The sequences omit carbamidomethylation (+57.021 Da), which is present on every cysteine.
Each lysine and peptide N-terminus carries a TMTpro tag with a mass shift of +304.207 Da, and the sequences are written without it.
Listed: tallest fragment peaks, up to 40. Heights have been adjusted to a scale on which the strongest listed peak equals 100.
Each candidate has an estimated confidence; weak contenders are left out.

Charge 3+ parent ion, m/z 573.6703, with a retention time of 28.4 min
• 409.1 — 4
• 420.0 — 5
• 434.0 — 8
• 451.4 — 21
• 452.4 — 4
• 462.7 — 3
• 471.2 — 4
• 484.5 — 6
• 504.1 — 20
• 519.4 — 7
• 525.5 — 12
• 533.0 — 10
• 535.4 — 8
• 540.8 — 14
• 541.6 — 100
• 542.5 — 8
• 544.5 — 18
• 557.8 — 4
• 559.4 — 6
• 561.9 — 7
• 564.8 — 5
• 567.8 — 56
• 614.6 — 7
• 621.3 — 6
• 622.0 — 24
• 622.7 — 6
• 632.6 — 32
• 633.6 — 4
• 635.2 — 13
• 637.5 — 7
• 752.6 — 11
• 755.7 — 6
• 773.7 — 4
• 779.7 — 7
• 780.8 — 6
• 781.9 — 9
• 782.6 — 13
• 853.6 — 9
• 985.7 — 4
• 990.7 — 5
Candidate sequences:
1. TLIPHTDGEK, 99%
Modifications: only the fixed ones
Formula: C64[13C]14H129N15[15N]4O23
Monoisotopic mass: 1717.9860 Da
Share of listed intensity explained: 63%
Backbone bonds with an ion: 7 of 9
Residues the ladder does not order: T1-L2, G8-E9
Fragment ions:
- 434.0: b5²⁺
- 451.4: y1
- 452.4: y1 M+1
- 484.5: b6²⁺
- 519.4: b2
- 533.0: b7-H2O²⁺
- 541.6: b7²⁺
- 544.5: y7²⁺
- 567.8: parent-H2O³⁺
- 614.6: b3-H2O
- 632.6: b3
- 633.6: b3 M+1
- 635.2: b9²⁺
- 637.5: y3
- 752.6: y4
- 853.6: y5
- 990.7: y6

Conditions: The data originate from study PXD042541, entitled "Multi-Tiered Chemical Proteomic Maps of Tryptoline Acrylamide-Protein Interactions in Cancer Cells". In terms of species, the sample is from Homo sapiens. Recorded for this sample: strain: Ramos; material: cells. The sample was digested using trypsin. Precursor fragmentation: CID. Expect fragment mass errors of up to 0.5 m/z.